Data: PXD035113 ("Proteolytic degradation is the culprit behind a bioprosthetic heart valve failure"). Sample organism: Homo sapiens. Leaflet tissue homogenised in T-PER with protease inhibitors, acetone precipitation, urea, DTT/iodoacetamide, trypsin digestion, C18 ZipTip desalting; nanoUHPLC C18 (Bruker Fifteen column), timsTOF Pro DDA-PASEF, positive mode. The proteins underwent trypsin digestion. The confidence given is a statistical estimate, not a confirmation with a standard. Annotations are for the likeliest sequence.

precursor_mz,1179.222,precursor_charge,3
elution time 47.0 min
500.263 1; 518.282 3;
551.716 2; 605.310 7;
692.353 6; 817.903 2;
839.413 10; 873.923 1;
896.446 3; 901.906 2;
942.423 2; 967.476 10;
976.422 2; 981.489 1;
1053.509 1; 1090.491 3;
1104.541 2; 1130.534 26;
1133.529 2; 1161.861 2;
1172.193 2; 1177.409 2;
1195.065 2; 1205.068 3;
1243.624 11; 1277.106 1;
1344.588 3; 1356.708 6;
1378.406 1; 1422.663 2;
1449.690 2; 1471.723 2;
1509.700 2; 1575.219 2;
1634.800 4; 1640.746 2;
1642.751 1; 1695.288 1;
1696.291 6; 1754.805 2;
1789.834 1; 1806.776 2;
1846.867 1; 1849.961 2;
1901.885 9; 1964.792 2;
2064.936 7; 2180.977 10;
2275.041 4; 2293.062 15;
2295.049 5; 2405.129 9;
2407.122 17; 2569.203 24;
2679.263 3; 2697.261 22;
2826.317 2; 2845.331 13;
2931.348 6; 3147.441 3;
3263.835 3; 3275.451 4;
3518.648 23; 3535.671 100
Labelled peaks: 518.282 (y4+); 605.310 (y5+); 692.353 (y6+); 839.413 (y7+); 967.476 (y8+); 1130.534 (y9+); 1243.624 (y10+); 1356.708 (y11+); 1471.723 (y12+); 1634.800 (y13+); 817.903 (y13++); 1449.690 (y26++); 1344.588 (b11+); 901.906 (b17++); 1901.885 (b18+); 2064.936 (b19+); 1090.491 (b20++); 2293.062 (b21+); 2569.203 (b23+); 2697.261 (b24+); 1422.663 (b25++); 2931.348 (b26+); 1509.700 (b27++); 3147.441 (b28+); 1695.288 (b30++); 942.423 (b18-H2O++); 2275.041 (b21-H2O+); 2679.263 (b24-H2O+); 2826.317 (b25-H2O+); 3535.671 (parent+)
Interpretation: IFDDFGTHYFTSGSLGGVYDLLYQFSSEELK - 99%
Modifications: none | Elemental formula: C165H231N35O52 | Protein match: Complement component C6 (C6, P13671) | Protein's organism: Homo sapiens | Order not shown by the fragments: I1-F5, G6-T11, S12-G17, E29-L30